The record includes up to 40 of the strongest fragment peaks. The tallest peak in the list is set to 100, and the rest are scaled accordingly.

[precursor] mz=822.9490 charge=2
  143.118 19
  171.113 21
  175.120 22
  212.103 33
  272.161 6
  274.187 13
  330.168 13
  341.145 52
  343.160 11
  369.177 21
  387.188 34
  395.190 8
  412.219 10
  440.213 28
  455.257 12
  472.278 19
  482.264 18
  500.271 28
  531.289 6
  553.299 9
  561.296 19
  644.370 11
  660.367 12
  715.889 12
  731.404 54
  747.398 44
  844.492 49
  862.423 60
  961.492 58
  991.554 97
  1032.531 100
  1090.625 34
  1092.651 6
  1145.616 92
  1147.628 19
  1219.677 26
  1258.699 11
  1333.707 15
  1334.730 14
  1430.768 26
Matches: {"GLTDIIAVDSVGLSER": "probable, 90%"}
Modifications: none; Chemical formula: C70H121N19O26; Calculated monoisotopic mass: 1643.8730 Da; Intensity explained: 52%; Protein match: ADP-L-glycero-D-manno-heptose-6-epimerase (rfaD, Q6MHK5); Taxon: Bdellovibrio bacteriovorus; Observed mass: 1643.883 Da; Order not shown by the fragments: G1-L2, G12-E15
Annotation: 143.118 is a2 | 171.113 is b2 | 175.120 is y1 | 272.161 is b3 | 330.168 is internal LTD | 369.177 is b4-H2O | 387.188 is b4 | 472.278 is a5 | 482.264 is b5-H2O | 500.271 is b5 | 561.296 is y5 | 660.367 is y6 | 747.398 is y7 | 862.423 is y8 | 961.492 is y9 | 1032.531 is y10 | 1145.616 is y11 | 1258.699 is y12

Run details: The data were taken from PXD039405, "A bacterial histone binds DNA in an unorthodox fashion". The sample: organism: Bdellovibrio bacteriovorus; material: cells; extract: whole cell extract; method: Q Exactive, HCD, 120 min gradient. The protein sample was treated with trypsin for digestion. The fragments were produced by HCD.